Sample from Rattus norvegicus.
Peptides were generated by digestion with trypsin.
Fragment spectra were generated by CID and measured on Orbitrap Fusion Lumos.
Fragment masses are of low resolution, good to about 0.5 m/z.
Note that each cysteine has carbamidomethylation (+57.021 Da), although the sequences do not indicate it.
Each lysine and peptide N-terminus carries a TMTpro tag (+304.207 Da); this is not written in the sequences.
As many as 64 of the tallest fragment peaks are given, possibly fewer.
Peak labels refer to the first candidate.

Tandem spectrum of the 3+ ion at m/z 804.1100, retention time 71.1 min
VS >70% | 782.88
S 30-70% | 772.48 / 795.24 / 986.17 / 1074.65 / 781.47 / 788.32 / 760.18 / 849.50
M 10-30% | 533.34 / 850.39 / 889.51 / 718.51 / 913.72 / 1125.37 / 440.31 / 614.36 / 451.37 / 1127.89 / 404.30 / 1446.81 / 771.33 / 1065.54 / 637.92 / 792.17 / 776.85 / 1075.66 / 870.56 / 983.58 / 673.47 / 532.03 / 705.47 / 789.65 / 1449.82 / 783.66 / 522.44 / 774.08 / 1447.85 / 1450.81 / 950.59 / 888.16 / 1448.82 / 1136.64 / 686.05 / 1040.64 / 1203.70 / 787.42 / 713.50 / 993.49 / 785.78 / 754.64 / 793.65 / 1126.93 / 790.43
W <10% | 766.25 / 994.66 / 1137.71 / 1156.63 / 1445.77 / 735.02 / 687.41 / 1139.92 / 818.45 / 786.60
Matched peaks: {"440.31": "y4", "849.50": "y8", "1065.54": "y10", "533.34": "y10^2", "1136.64": "y11", "686.05": "y13^2", "771.33": "b6", "870.56": "b7", "983.58": "b8", "1040.64": "b9", "673.47": "b12^2", "781.47": "b14^2", "950.59": "b17^2", "986.17": "b18^2", "772.48": "b14-H2O^2"}
Likeliest peptide: GAPSPGVLGPHASEPQLAPPAR - fairly confident
Formula: C101[13C]7H173N29[15N]2O31; Monoisotopic mass: 2409.3089 Da; Mass error: -0.3 ppm; Matched intensity: 28%; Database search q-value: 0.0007; Organism: Rattus norvegicus; Residues the ladder does not order: G1-G6, P10-H11, S13-E14, P15-L17, P19-R22